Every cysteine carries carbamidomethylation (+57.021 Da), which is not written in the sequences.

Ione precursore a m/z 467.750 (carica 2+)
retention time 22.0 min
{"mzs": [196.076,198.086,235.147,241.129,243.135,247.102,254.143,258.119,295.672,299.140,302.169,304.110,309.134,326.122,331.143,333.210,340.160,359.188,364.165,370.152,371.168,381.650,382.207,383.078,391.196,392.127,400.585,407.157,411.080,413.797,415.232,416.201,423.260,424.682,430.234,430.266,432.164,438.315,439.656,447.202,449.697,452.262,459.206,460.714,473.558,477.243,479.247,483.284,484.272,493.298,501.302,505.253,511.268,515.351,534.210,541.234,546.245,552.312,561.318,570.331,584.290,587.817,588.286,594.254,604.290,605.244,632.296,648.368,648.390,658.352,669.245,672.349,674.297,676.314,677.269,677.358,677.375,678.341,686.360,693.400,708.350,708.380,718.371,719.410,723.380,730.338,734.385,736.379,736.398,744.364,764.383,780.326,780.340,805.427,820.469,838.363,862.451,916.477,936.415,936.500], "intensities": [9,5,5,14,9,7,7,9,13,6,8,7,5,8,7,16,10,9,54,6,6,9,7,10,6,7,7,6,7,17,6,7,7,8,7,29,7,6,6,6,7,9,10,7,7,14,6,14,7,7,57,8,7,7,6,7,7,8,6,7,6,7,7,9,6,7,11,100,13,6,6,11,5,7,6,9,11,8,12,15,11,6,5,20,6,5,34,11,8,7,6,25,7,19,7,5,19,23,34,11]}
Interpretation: GGTAFAPVSK
Estimated probability: 0.99
Chemical formula: C42H67N11O13
Calculated mass: 933.4920 Da
Intensity explained: 26%
Cleavages seen: 6 of 9
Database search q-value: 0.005
Protein: ATP-binding protein Uup (uup, Q45978)
Residues: 505-514
Protein's organism: Caulobacter vibrioides
Identified fragments:
333.210  y3
430.266  y4
501.302  y5
648.368  y6
719.410  y7
820.469  y8
483.284  y5-H2O
484.272  y5-NH3
430.234  y9-H2O++
198.086  b3-H2O
416.201  b5-H2O
584.290  b7-H2O
391.196  internal-TAFA
415.232  internal-FAPV

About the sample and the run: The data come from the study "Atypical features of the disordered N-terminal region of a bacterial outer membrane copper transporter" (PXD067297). Material from Caulobacter vibrioides NA1000 was analysed. Recorded for this sample: strain: NA1000; medium: PYE. Protein cleavage by trypsin. MS used: timsTOF Pro.